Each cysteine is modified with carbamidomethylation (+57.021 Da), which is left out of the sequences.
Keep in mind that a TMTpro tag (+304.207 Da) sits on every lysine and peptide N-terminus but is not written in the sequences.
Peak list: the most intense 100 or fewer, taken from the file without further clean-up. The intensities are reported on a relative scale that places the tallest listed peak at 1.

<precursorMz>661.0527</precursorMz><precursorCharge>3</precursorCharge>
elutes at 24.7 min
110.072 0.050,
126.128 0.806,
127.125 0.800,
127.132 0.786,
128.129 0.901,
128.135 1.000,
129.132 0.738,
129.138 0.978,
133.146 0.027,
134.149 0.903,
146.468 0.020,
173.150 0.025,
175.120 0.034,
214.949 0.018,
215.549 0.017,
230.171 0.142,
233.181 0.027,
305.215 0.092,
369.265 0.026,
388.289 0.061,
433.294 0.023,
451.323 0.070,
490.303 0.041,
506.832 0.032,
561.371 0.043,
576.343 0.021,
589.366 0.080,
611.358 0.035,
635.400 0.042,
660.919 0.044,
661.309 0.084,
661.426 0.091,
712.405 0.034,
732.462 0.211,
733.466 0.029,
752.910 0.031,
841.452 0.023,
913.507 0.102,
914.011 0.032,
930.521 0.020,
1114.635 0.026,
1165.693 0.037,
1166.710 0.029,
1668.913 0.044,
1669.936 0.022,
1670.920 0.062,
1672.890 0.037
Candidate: KQFQETCK
Confidence in the match: very strong, 99%
Formula: C69[13C]21H148N16[15N]6O24S; Monoisotopic mass: 1980.1284 Da; Cleavages seen: 7 of 7; Measured neutral mass: 1980.136 Da; Order not fixed by the main ion series: none
Explained peaks: 126.128 = reporter ion, 127.125 = reporter ion, 127.132 = reporter ion, 128.129 = reporter ion, 128.135 = reporter ion, 129.132 = reporter ion, 129.138 = reporter ion, 133.146 = reporter ion, 134.149 = reporter ion, 305.215 = whole tag, 369.265 = b1++, 433.294 = b2++, 451.323 = y1, 506.832 = b3++, 611.358 = y2, 712.405 = y3, 841.452 = y4

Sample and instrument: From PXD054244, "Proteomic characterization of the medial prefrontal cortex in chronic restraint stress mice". Organism(s): Mus musculus. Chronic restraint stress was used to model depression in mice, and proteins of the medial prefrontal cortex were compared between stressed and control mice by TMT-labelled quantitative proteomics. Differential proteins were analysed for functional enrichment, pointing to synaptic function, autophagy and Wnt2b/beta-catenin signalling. Recorded for this sample: material: medial prefrontal cortex. Enzymatic digestion was performed using trypsin. Instrument | Orbitrap Fusion Lumos.